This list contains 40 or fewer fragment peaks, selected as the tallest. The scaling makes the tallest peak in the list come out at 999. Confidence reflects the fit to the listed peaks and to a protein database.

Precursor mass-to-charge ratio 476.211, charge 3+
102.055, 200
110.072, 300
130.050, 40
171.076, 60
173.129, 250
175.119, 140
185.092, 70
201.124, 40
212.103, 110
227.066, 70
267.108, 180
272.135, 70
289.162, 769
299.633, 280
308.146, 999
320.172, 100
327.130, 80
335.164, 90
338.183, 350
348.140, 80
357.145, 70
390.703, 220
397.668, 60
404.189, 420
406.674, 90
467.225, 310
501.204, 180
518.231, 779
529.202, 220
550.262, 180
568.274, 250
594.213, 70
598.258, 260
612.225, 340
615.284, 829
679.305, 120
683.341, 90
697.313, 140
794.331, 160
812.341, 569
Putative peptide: SIHETEDPNDNR, probability 0.99
PTMs: none | Formula: C56H87N19O25 | Share of listed intensity explained: 86% | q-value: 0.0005 | Organism: Mus musculus | Order not shown by the fragments: S1-I2
Peak identities:
imm. E: 102.06
imm. H: 110.07
a(2): 173.13
y(1): 175.12
b(2): 201.12
internal-PN: 212.10
internal-HE: 267.11
y(2)-NH3: 272.14
y(2): 289.16
y(5)-NH3^2: 299.63
y(5)^2: 308.15
b(3)-H2O: 320.17
internal-DPN: 327.13
b(3): 338.18
y(6)-NH3^2: 357.15
b(7)-H2O^2: 397.67
y(3): 404.19
b(7)^2: 406.67
b(4): 467.23
y(4)-NH3: 501.20
y(4): 518.23
b(5)-H2O: 550.26
b(5): 568.27
y(5)-NH3: 598.26
y(5): 615.28
b(6)-H2O: 679.31
b(6): 697.31
b(7)-H2O: 794.33
b(7): 812.34

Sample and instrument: Biological source: Mus musculus. Peptides were generated by digestion with trypsin. The peptides were measured on Q Exactive.